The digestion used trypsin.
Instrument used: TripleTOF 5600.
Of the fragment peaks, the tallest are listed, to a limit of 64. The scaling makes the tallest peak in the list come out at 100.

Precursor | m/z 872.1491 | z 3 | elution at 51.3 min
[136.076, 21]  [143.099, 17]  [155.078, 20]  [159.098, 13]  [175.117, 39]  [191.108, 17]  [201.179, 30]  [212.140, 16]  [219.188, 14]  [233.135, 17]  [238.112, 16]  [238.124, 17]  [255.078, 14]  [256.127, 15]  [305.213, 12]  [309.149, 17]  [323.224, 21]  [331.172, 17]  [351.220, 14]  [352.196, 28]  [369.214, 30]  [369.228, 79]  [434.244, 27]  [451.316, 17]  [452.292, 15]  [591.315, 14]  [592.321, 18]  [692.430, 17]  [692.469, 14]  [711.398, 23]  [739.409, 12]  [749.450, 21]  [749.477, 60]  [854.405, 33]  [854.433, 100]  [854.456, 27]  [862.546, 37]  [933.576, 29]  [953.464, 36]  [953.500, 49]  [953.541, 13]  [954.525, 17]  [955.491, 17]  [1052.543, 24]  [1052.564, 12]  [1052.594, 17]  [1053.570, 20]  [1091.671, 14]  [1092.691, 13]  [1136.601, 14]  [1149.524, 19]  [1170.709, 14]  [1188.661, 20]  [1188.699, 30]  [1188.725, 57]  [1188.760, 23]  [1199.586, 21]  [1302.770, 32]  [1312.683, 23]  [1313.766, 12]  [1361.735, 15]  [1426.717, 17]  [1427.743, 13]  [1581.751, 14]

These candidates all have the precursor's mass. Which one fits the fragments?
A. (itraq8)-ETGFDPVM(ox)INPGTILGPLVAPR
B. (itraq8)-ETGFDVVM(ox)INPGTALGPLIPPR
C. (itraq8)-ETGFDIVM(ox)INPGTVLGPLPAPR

Result: B, (itraq8)-ETGFDVVM(ox)INPGTALGPLIPPR.

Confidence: very high
Ions assigned: 175.12 y1, 305.21 tag ion, 352.20 y3-NH3, 369.23 y3, 592.32 b3, 711.40 a4, 739.41 b4, 749.48 y7, 854.43 b5, 862.55 y8, 933.58 y9, 953.50 b6, 1052.56 b7, 1091.67 y11, 1170.71 y12-H2O, 1188.70 y12, 1199.59 b8, 1302.77 y13, 1312.68 b9, 1426.72 b10